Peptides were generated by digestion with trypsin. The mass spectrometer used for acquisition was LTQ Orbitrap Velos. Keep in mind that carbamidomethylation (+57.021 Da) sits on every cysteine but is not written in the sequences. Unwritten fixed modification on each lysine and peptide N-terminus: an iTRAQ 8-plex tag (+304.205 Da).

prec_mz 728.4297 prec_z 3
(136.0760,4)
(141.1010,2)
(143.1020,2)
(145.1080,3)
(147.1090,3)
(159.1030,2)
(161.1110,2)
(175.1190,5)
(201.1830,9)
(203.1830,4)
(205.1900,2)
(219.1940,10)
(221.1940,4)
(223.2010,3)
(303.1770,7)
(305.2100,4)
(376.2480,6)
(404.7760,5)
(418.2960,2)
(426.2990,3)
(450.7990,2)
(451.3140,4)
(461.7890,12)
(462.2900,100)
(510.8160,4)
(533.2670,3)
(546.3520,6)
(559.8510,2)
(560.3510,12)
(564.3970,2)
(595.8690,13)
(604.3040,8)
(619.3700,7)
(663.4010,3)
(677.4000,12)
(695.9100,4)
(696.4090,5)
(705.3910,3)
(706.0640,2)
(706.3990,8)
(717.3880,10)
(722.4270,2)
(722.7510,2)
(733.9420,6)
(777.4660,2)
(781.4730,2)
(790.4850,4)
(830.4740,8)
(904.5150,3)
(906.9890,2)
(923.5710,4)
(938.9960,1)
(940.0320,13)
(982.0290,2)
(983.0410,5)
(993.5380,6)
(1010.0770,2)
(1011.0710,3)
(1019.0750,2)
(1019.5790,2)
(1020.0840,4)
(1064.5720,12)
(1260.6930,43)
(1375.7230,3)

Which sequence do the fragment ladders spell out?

Precursor neutral mass is 2182.267 Da (m/z 728.4297, charge state 3+).

From the C-terminus, the y series, with water plus one proton (19.018) as its origin:
y1 175.1190: +156.1012 = R
y2 303.1770: +128.0580 = Q
y4 533.2670: +230.0900 = a gap, perhaps E + T, or M + V
y5 604.3040: +71.0370 = A
y6 717.3880: +113.0840 = L/I
y7 830.4740: +113.0860 = L/I
y8 993.5380: +163.0640 = Y
y9 1064.5720: +71.0340 = A
y11 1260.6930: +196.1210 = a gap, perhaps P + V
y12 1375.7230: +115.0300 = D
Subtracting the last y ion from MH+: 807.55 = a gap, perhaps A + K(+304.21), after taking off the terminal +304.21

Reading the b ions from the N-terminus, with a proton (1.007) as the start:
b1 376.2480: +375.2407 = A with the terminal +304.21
b3 923.5710: +547.3230 = a gap, perhaps D + K(+304.21)

Given the precursor mass, the b ion at 376.2480 and the y ion at 1375.7230 break bonds that are 432.31 apart: K(+304.21)

Together the steps give AKD(196.1210 Da)AYLLA(230.0900 Da)QR, with each open stretch written as its mass. Each L may be isoleucine.

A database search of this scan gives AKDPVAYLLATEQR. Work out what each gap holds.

The gap of 196.1210 is PV, calculated 196.121.
The gap of 230.0900 is TE, calculated 230.090.
The whole peptide comes to 2182.257 Da, against 2182.267 measured.

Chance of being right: 99%
Matched peaks:
- imm Y, 136.0760
- y1, 175.1190
- y2, 303.1770
- whole tag, 305.2100
- b1, 376.2480
- b2²⁺, 404.7760
- b3²⁺, 462.2900
- b4²⁺, 510.8160
- y4, 533.2670
- b5²⁺, 560.3510
- b6²⁺, 595.8690
- y5, 604.3040
- b7²⁺, 677.4000
- y6, 717.3880
- precursor-H2O³⁺, 722.4270
- precursor-NH3³⁺, 722.7510
- b8²⁺, 733.9420
- b9-H2O²⁺, 781.4730
- b9²⁺, 790.4850
- y7, 830.4740
- y13²⁺, 904.5150
- b3, 923.5710
- y8, 993.5380
- y9, 1064.5720
- y11, 1260.6930
- y12, 1375.7230